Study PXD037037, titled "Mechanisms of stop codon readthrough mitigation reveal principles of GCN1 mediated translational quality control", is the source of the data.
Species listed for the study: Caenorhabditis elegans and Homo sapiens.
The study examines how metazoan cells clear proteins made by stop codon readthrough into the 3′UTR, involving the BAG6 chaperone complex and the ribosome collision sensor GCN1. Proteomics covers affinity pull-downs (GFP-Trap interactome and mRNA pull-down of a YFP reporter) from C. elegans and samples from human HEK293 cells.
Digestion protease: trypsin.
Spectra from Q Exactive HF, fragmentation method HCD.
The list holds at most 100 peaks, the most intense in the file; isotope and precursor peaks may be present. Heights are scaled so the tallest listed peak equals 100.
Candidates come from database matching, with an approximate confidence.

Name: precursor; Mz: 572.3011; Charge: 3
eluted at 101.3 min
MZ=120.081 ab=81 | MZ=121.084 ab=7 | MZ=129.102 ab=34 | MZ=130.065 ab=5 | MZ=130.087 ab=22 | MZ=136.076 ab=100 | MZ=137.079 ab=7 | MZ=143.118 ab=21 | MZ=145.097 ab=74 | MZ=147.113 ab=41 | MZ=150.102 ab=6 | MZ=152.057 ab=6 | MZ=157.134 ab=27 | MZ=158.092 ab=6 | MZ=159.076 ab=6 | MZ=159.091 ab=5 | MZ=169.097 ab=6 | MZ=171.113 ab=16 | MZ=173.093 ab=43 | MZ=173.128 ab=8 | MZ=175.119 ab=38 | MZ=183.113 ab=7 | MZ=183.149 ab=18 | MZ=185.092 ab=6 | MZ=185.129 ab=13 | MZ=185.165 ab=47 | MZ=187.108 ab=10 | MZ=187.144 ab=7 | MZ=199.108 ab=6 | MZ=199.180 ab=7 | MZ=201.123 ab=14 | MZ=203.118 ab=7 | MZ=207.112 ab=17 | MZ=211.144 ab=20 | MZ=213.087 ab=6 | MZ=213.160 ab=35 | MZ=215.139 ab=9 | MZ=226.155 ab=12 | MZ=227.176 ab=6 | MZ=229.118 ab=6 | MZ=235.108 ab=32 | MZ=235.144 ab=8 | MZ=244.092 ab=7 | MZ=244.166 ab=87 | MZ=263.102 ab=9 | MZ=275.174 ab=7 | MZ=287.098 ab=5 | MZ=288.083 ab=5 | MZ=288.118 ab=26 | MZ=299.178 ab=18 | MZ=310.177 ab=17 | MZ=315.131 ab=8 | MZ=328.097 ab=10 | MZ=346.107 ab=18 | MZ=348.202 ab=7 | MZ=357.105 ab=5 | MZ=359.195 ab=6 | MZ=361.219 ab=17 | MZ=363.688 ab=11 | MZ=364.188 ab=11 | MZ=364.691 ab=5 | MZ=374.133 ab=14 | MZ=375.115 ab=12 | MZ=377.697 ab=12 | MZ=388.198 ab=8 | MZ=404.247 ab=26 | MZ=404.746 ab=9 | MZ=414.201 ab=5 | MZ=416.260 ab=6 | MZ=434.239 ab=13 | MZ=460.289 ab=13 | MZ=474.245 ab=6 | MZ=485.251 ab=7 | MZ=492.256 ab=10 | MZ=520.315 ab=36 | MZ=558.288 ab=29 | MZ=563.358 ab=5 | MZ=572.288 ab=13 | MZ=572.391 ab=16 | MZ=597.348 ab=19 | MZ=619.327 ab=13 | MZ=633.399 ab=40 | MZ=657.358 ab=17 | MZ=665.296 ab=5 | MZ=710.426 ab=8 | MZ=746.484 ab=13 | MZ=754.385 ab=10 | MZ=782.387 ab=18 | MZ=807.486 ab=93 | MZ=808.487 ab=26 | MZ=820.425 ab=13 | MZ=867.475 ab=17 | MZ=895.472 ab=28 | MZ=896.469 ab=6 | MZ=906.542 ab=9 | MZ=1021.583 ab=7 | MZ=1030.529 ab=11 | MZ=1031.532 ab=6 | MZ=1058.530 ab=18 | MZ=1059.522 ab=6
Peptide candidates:
1) AYLRDYLYVAQDPK (99%)
Mods: none; Bond coverage: 9 of 13; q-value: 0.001
Identified fragments:
mz,ion
129.102,y(1)-H2O
130.087,y(1)-NH3
136.076,imm(Y)
137.079,imm(Y) isotope
147.113,y(1)
207.112,a(2)
226.155,y(2)-H2O
235.108,b(2)
244.166,y(2)
315.131,internal-AQD
359.195,y(3)
414.201,internal-VAQD
558.288,y(5)
619.327,b(5)
657.358,y(6)
754.385,a(6)
782.387,b(6)
820.425,y(7)
867.475,a(7)
895.472,b(7)
896.469,b(7) isotope
1058.530,b(8)